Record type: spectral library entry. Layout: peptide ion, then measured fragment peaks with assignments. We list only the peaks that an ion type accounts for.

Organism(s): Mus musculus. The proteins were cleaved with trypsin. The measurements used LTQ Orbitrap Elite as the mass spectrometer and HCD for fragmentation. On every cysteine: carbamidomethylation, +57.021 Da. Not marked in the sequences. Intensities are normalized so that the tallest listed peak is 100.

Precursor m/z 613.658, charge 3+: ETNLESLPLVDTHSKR
m/z=175.12, I=4 (y1+)
m/z=200.14, I=6 (int NL-CO)
m/z=203.10, I=5 (a2+)
m/z=213.09, I=9 (b2-H2O+)
m/z=228.13, I=4 (int NL)
m/z=231.10, I=8 (b2+)
m/z=243.13, I=3 (int LE)
m/z=327.13, I=41 (b3-H2O+)
m/z=345.14, I=10 (b3+)
m/z=421.73, I=4 (y7++)
m/z=425.24, I=4 (int PLVD)
m/z=430.23, I=3 (a4+)
m/z=440.21, I=22 (b4-H2O+)
m/z=458.22, I=4 (b4+)
m/z=526.80, I=99 (y9++)
m/z=569.26, I=4 (b5-H2O+)
m/z=583.34, I=21 (y10++)
m/z=626.85, I=85 (y11++)
m/z=682.37, I=31 (y12-H2O++)
m/z=691.37, I=100 (y12++)
m/z=743.38, I=10 (y6+)
m/z=747.92, I=24 (y13++)
m/z=748.42, I=26 (y13++ isotope)
m/z=796.43, I=3 (y14-NH3++)
m/z=804.94, I=28 (y14++)
m/z=842.44, I=7 (y7+)
m/z=955.53, I=4 (y8+)
m/z=1052.58, I=25 (y9+)
Conf.: almost certain

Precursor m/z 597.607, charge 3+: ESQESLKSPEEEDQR
m/z=303.18, I=43 (y2+)
m/z=559.26, I=45 (y9++)
m/z=615.81, I=41 (y10++)
m/z=659.32, I=87 (y11++)
m/z=676.29, I=51 (y5+)
m/z=723.84, I=100 (y12++)
m/z=902.39, I=47 (y7+)
Conf.: almost certain

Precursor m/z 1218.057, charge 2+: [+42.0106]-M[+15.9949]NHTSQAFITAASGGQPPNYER
m/z=175.12, I=12 (y1+)
m/z=413.16, I=13 (a3+)
m/z=478.20, I=17 (b4-CH4SO+)
m/z=542.20, I=25 (b4+)
m/z=739.29, I=14 (b6-H2O+)
m/z=757.29, I=15 (b6+)
m/z=775.37, I=100 (y6+)
m/z=828.33, I=27 (b7+)
m/z=960.45, I=16 (y8+)
m/z=975.39, I=20 (b8+)
m/z=1017.47, I=25 (y9+)
m/z=1024.48, I=15 (b9-CH4SO+)
m/z=1088.50, I=19 (b9+)
m/z=1104.52, I=39 (y10+)
m/z=1175.55, I=34 (y11+)
m/z=1186.06, I=50 (p-CH4SO++)
m/z=1209.06, I=23 (p-H2O++)
m/z=1209.54, I=30 (p-NH3++)
m/z=1246.58, I=20 (y12+)
m/z=1331.61, I=18 (b12+)
m/z=1347.63, I=70 (y13+)
m/z=1460.73, I=23 (y14+)
m/z=1596.73, I=22 (b16-CH4SO+)
m/z=1607.78, I=30 (y15+)
m/z=1660.73, I=33 (b16+)
m/z=1678.83, I=18 (y16+)
m/z=1893.89, I=22 (y18+)
m/z=1994.94, I=23 (y19+)
Conf.: almost certain